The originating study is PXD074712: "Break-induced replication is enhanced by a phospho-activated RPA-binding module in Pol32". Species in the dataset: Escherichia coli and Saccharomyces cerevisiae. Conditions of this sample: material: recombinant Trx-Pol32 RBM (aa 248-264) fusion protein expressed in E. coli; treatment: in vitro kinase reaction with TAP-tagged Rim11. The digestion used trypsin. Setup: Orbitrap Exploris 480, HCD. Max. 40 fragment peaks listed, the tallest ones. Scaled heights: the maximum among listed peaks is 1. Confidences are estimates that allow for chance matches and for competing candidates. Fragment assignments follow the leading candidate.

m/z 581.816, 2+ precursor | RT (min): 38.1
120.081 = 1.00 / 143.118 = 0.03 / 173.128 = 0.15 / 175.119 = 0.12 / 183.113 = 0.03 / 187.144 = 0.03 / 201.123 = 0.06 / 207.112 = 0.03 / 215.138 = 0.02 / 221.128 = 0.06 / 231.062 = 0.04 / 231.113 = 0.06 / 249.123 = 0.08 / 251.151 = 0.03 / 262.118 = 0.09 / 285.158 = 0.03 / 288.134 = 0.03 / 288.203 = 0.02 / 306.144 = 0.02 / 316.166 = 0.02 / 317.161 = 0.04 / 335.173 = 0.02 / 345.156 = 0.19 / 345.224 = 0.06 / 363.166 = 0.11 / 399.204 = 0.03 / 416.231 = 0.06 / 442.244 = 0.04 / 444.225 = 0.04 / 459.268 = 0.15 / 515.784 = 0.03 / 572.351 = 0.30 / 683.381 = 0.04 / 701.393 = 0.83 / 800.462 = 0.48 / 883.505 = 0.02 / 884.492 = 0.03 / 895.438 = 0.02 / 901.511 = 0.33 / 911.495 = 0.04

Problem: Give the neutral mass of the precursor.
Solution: 1161.617 Da, calculated as (m/z − 1.00728) × 2.

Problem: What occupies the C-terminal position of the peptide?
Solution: The residue is arginine (R).

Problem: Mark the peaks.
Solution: {"175.119": "y1 +R", "288.203": "y2 +I", "345.224": "y3 +G", "459.268": "y4 +N", "572.351": "y5 +L", "701.393": "y6 +E", "800.462": "y7 +V", "901.511": "y8 +T", "262.118": "b3 +GGF", "363.166": "b4 +T", "442.244": "y4-17", "683.381": "y6-18", "883.505": "y8-18", "884.492": "y8-17", "515.784": "y9-18^2+", "345.156": "b4-18", "444.225": "b5-18", "335.173": "a4", "173.128": "internal-TV-28", "183.113": "internal-TV-18", "201.123": "internal-TV", "221.128": "internal-FT-28", "231.113": "internal-FT-18", "249.123": "internal-FT", "285.158": "internal-LNG", "288.134": "internal-GFT-18", "306.144": "internal-GFT", "120.081": "F immonium"}

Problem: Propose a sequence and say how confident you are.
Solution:
- GGFTVELNGIR - 0.99

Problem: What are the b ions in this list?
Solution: b3 and b4.